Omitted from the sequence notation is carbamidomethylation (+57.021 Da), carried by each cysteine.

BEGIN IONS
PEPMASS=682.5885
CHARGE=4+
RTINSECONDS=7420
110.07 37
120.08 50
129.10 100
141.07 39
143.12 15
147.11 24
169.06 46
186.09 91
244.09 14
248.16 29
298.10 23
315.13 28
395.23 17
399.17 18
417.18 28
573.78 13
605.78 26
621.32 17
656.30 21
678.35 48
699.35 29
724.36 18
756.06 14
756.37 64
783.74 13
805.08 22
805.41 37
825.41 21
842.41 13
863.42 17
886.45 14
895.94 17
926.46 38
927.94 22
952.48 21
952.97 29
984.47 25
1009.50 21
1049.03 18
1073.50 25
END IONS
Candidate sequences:
* ANEFGIKLEDVSITHM[Oxidation]TFGPEFTK (prob. 0.99)
PTMs: oxidation on M16; Chemical formula: C123H187N29O39S; Theoretical neutral mass: 2726.3262 Da; Error: -0.5 ppm; Order taken from the database: A1-N2, G5-I6, D10-V11, S12-I13, P20-E21
Annotation: 110.07: immonium H; 120.08: immonium F; 129.10: y1-H2O+; 147.11: y1+; 169.06: b2-NH3+; 186.09: b2+; 244.09: internal NE; 248.16: y2+; 298.10: b3-NH3+; 315.13: b3+; 395.23: y3+; 573.78: y10-CH4SO++; 605.78: y10++; 621.32: y5+; 656.30: y11++; 678.35: y6+; 699.35: y18+++; 724.36: y13-CH4SO++; 756.06: y20+++; 756.37: y13++; 805.08: y21+++; 805.41: y21+++ 13C; 825.41: y7+; 863.42: y15++; 895.94: y16-CH4SO++; 926.46: y8+; 927.94: y16++; 952.48: y17-CH4SO++; 952.97: y17-CH4SO++ 13C; 984.47: y17++; 1009.50: y9-CH4SO+; 1073.50: y9+

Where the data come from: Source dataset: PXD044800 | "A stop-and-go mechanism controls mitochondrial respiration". The sample material stems from Saccharomyces cerevisiae. Sample conditions: material: mitochondria. Proteins were subjected to digestion with trypsin. Acquisition instrument: Orbitrap Exploris 480.